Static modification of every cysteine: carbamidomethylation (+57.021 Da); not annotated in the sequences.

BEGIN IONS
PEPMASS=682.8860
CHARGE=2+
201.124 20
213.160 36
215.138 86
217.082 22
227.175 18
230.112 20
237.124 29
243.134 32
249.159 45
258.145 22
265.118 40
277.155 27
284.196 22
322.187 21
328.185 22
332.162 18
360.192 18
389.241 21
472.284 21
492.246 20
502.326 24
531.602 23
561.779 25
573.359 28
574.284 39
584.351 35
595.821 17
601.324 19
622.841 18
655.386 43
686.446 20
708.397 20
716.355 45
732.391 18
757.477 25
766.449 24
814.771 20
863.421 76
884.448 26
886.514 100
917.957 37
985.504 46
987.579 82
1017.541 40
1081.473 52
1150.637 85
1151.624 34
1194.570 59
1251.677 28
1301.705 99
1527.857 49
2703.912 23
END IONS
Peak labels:
389.241	y3+
502.326	y4+
573.359	y5+
686.446	y6+
757.477	y7+
886.514	y8+
987.579	y9+
1150.637	y10+
1251.677	y11+
215.138	b2+
258.145	y2-H2O+
360.192	b3-H2O+
Match: ITYTEAIALLEK
Match probability: 98%
Lower-ranked matches: none found
Elemental formula: C63H105N13O20
Error: -1.8 ppm
Neutral mass: 1363.757 Da

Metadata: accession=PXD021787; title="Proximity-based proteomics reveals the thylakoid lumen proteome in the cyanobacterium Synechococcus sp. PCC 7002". Species listed for the study: Synechococcus sp. and Picosynechococcus sp. PCC 7002. APEX2 proximity labelling was used to map the thylakoid lumen proteome of the cyanobacterium Synechococcus sp. PCC 7002. Biotinylated proteins from cells expressing lumen-targeted PsbU-APEX2 were compared with those from cells expressing cytoplasmic GFP-APEX2 (two independent samples each) by label-free proteomics. Experimental condition: strain: PCC 7002; material: cells; medium: A+ medium, 37 °C, continuous light; treatment: biotin-phenol 2.5 mM 30 min then H2O2 10 mM 1 min (APEX2 labelling); extract: streptavidin enrichment of biotinylated proteins, on-bead trypsin digest. The peptides come from proteins digested with trypsin. Instrument of acquisition: Q Exactive HF-X. Charge deconvolution was applied to those fragments whose charge was readable.